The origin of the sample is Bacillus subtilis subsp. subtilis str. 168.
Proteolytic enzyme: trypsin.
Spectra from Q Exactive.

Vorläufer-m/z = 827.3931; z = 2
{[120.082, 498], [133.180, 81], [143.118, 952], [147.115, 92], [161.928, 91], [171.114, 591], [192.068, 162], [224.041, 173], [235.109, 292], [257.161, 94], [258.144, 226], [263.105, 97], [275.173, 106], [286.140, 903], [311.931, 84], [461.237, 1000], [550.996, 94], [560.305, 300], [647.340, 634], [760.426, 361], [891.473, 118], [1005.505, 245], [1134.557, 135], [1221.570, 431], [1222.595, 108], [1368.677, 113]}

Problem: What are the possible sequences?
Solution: GLDFSENMLSVGEQK (99%)

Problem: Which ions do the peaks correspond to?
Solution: [(120.082, "imm. F"), (143.118, "a2"), (147.115, "y1"), (171.114, "b2"), (235.109, "int. FS"), (257.161, "y2-18"), (258.144, "a3"), (263.105, "int. DF"), (275.173, "y2"), (286.140, "b3"), (461.237, "y4"), (560.305, "y5"), (647.340, "y6"), (760.426, "y7"), (891.473, "y8"), (1005.505, "y9"), (1134.557, "y10"), (1221.570, "y11"), (1368.677, "y12")]

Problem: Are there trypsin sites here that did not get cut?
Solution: Zero.

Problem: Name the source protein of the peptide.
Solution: Demethylmenaquinone methyltransferase (menG, P31113), residues 77 to 91.